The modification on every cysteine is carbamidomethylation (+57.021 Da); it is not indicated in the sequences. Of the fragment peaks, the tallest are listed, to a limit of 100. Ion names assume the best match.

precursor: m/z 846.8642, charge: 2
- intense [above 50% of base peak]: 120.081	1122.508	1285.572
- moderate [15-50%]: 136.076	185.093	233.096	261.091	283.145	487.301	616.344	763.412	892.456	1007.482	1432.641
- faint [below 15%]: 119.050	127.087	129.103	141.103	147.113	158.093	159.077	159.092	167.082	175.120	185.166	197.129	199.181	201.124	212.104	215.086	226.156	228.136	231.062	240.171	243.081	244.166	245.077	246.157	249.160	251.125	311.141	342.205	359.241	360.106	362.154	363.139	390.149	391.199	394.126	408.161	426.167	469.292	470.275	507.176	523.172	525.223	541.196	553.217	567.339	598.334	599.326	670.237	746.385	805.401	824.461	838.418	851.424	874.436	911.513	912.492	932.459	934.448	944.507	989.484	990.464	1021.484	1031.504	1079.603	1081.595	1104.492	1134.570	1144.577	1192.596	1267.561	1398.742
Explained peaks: y1 175.120 | y2 246.157 | y3 359.241 | y4 487.301 | y5 616.344 | y6 763.412 | y7 892.456 | y8 1007.482 | y9 1122.508 | y10 1285.572 | y11 1432.641 | b2 261.091 | b3 408.161 | y1-NH3 158.093 | y4-H2O 469.292 | y4-NH3 470.275 | y5-H2O 598.334 | y6-NH3 746.385 | y8-NH3 990.464 | y9-H2O 1104.492 | y10-H2O 1267.561 | b2-H2O 243.081 | b3-H2O 390.149 | b4-H2O 553.217 | a2 233.096 | internal DD 231.062 | internal DE 245.077 | internal FY-CO 283.145 | internal FY 311.141 | internal DDE 360.106 | internal YDD 394.126 | internal FYD 426.167 | internal DDEF 507.176 | internal YDDE 523.172 | internal FYDD 541.196 | imm. F 120.081 | imm. Y 136.076
Peptide call: EMFYDDEFEQLAR
Match probability: 99%
Modifications: none
Bond coverage: 11 of 12
Residues the ladder does not order: E1-M2

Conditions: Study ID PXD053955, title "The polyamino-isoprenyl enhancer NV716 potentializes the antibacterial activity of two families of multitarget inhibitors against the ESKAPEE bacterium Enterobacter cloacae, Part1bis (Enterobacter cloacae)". Material from Enterobacter cloacae was analysed. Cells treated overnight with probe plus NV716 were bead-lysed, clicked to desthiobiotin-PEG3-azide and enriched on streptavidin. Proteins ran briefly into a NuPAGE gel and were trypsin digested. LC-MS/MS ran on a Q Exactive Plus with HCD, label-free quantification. Experimental condition: strain: ATCC 23355; material: cell lysate; extract: streptavidin enrichment of click-labelled proteins. Digestion protease: trypsin. Acquired on Q Exactive Plus. Multiply charged fragments may be listed at their singly charged m/z, since the data were charge-deconvoluted.